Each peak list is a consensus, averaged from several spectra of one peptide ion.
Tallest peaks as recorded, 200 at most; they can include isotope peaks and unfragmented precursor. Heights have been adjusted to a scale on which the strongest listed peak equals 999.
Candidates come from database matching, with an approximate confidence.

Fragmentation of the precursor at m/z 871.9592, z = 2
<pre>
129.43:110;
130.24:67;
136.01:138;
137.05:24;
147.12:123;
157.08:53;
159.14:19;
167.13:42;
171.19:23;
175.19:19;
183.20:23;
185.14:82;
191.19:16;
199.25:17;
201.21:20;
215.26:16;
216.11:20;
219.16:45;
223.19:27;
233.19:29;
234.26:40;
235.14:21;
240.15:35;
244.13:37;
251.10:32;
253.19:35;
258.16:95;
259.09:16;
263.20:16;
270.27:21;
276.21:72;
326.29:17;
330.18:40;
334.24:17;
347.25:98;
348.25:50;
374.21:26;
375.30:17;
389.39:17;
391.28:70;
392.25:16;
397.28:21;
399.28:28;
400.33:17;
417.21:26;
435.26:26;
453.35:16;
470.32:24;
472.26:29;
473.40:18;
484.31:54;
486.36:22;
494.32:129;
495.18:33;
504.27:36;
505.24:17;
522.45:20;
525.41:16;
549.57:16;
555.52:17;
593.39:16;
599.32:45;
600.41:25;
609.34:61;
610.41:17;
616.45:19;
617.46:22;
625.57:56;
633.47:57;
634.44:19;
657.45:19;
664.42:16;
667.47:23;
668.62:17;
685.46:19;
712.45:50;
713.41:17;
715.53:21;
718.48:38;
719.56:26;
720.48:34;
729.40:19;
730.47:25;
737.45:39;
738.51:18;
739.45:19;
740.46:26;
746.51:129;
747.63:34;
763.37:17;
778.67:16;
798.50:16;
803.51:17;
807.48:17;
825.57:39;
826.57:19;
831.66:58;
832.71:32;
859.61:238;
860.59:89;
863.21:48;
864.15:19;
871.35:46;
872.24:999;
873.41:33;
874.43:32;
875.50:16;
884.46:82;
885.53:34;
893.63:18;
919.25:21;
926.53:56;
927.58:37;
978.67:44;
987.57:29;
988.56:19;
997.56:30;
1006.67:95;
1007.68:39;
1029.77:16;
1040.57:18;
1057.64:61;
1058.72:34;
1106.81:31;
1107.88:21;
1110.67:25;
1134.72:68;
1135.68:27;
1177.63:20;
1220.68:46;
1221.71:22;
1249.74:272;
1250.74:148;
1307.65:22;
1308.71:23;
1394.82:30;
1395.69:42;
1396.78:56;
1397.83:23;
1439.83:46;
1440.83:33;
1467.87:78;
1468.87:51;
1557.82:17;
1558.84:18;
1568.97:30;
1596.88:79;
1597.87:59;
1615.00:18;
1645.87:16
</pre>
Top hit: IREAYLIFQDFAEK - near certain, 99%
Modified residues: none | Calculated monoisotopic mass: 1741.9039 Da | Intensity explained: 42% | Backbone bonds with an ion: 12 of 13
Labelled peaks: 1249.74 (b10); 859.61 (b7); 1250.74 (b10 isotope); 136.01 (immonium Y); 746.51 (b6); 494.32 (y4); 147.12 (y1); 347.25 (y3); 1006.67 (b8); 860.59 (b7 isotope); 884.46 (y7); 1596.88 (b13); 1467.87 (b12); 276.21 (y2); 1134.72 (b9); 609.34 (y5); 1597.87 (b13 isotope); 633.47 (b5); 625.57 (b10(2+)); 1396.78 (b11); 1468.87 (b12 isotope); 863.21 (precursor-18(2+)); 1439.83 (a12); 978.67 (a8); 330.18 (y3-17); 737.45 (y6); 1007.68 (b8 isotope); 718.48 (a6); 253.19 (b2-17); 885.53 (y7 isotope); 747.63 (b6 isotope); 495.18 (y4 isotope); 997.56 (y8); 399.28 (b3); 1135.68 (b9 isotope); 1110.67 (y9); 470.32 (b4); 1397.83 (b11 isotope); 270.27 (b2); 634.44 (b5 isotope); 616.45 (b5-17); 729.40 (b6-17); 738.51 (y6 isotope); 610.41 (y5 isotope); 453.35 (b4-17)

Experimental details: The sample was obtained from Zea mays. Peptides were fragmented with HCD. MS2 resolution: low (0.5 m/z tolerance).